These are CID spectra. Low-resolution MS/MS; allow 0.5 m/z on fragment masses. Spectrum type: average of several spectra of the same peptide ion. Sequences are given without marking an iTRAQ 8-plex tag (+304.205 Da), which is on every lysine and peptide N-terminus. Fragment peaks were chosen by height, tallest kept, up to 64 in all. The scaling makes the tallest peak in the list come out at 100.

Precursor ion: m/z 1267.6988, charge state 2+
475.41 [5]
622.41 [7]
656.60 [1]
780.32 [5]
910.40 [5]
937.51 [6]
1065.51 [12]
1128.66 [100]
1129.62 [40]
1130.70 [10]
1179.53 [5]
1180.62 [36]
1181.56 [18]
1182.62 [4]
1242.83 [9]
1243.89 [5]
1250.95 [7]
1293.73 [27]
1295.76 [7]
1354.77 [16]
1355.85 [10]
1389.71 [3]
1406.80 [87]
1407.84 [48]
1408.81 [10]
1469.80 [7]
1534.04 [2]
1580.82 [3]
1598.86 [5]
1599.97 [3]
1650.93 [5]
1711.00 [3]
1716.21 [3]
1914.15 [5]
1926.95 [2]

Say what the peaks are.
1128.66 [y7] | 1354.77 [y9] | 1469.80 [y10] | 1598.86 [y11] | 475.41 [b2] | 622.41 [b3] | 1065.51 [b6] | 1180.62 [b7] | 1293.73 [b8] | 1406.80 [b9] | 1650.93 [b11] | 1580.82 [y11-H2O] | 1389.71 [b9-NH3] | 1129.62 [y7 isotope] | 1181.56 [b7 isotope] | 1355.85 [y9 isotope] | 1407.84 [b9 isotope] | 1599.97 [y11 isotope]

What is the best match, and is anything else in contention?
GIFWQEDIIPFFQSAK
Match confidence: very high

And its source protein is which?
UDP-arabinopyranose mutase 1 (RGP1, Q9SRT9), residues 289 to 304.

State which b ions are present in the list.
b2, b3, b6, b7, b8, b9 and b11.

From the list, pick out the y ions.
y7, y9, y10 and y11.